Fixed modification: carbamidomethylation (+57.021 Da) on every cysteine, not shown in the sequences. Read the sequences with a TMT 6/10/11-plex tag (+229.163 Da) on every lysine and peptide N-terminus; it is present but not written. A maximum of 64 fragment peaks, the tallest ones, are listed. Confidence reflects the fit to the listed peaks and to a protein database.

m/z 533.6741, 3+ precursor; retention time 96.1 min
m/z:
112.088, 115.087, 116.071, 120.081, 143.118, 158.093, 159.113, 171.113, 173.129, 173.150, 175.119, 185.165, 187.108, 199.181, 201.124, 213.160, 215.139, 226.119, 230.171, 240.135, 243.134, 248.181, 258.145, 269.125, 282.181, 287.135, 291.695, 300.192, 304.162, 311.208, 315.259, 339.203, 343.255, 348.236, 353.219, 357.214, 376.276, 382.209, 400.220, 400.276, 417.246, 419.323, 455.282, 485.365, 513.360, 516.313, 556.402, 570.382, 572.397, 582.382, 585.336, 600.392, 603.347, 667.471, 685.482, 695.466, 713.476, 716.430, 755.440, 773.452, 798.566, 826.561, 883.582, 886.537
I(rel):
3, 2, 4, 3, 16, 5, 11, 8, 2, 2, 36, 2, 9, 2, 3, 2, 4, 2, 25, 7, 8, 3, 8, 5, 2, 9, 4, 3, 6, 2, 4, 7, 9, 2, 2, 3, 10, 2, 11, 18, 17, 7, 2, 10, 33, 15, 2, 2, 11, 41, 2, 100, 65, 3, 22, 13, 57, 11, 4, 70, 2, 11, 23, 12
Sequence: LGLSLLGISVLER (high, 99%)
Modified residues: only the fixed ones
Formula: C70[13C]4H132N17[15N]O20
Precursor error: +2.2 ppm
Bonds covered: 12 of 12
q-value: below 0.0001
Observed mass: 1598.000 Da
Fragment ions:
175.119: y1
304.162: y2
417.246: y3
516.313: y4
603.347: y5
716.430: y6
773.452: y7
886.537: y8
343.255: b1
400.276: b2
513.360: b3
600.392: b4
713.476: b5
826.561: b6
883.582: b7
158.093: y1-NH3
287.135: y2-NH3
400.220: y3-NH3
585.336: y5-H2O
755.440: y7-H2O
582.382: b4-H2O
695.466: b5-H2O
315.259: a1
485.365: a3
572.397: a4
685.482: a5
798.566: a6
143.118: GL-CO internal
159.113: SV-CO internal
171.113: GL internal
173.129: LS-CO internal
185.165: VL-CO internal
187.108: SV internal
201.124: LS internal
213.160: VL internal
215.139: LE-CO internal
240.135: GLS-H2O internal
243.134: LE internal
258.145: GLS internal
282.181: ISV-H2O internal
300.192: ISV internal
357.214: GISV internal
112.088: immonium R-NH3
230.171: intact tag

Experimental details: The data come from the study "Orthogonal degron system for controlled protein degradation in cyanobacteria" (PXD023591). The sample under study is from Synechococcus elongatus PCC 7942 = FACHB-805. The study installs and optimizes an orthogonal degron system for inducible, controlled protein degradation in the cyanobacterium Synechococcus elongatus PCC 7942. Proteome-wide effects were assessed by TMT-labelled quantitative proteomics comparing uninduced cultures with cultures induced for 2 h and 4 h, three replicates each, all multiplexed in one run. Sample conditions: strain: PCC 7942; method: TMT labelling, nanoLC-MS/MS Q Exactive HF-X, HCD DDA; mixed conditions: uninduced, 2 h induced, 4 h induced degron system (3 replicates each). Cleaved with trypsin.